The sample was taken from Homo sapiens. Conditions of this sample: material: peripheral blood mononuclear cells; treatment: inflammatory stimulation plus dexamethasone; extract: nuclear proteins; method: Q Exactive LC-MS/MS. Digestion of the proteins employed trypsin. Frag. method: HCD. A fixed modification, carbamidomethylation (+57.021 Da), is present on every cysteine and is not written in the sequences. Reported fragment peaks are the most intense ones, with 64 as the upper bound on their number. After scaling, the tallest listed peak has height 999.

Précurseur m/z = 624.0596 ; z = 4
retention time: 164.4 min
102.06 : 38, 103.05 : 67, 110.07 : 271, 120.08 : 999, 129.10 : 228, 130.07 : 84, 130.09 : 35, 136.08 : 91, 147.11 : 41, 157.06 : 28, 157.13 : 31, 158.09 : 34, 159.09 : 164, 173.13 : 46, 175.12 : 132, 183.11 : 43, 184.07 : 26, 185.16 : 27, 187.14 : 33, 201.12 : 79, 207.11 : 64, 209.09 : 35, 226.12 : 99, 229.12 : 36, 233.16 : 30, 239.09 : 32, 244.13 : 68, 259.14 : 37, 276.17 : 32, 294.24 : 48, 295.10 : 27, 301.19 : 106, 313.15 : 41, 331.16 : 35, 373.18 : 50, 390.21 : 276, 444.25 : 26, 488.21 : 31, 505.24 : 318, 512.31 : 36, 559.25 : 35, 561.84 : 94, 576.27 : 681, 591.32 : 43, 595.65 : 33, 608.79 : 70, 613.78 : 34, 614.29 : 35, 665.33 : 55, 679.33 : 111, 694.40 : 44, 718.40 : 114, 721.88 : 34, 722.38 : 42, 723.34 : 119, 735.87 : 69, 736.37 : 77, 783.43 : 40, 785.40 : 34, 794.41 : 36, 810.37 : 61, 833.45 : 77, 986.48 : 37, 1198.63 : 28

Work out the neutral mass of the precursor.
Computed: 2492.209 Da. Method: (m/z − 1.00728) × 4.

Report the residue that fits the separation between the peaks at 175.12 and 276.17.
The peaks are 101.05 apart, matching threonine (T) with residue mass 101.05.

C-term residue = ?
The residue is arginine (R).

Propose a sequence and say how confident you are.
DKSLFWENSHLLVNSFADNTR
Confidence in the match: 99%

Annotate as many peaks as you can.
120.08  immonium F
576.27  y5
505.24  y4
390.21  y3
110.07  immonium H
159.09  immonium W
175.12  y1
723.34  y6
679.33  b11^2+
226.12  b2-H2O
201.12  int. SL
736.37  b12^2+ iso1
735.87  b12^2+
244.13  b2
810.37  y7
373.18  y3-NH3
173.13  int. SL-CO
183.11  int. SL-H2O
591.32  b5
313.15  b3-H2O
102.06  immonium E
986.48  b17-NH3^2+
259.14  y2-NH3
559.25  y5-NH3
331.16  b3
614.29  b10-H2O^2+ iso1
613.78  b10-H2O^2+
785.40  b13^2+
158.09  y1-NH3
276.17  y2
488.21  y4-NH3
444.25  b4

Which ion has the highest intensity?
What appears at m/z 120.08 is immonium F, namely the immonium ion of phenylalanine.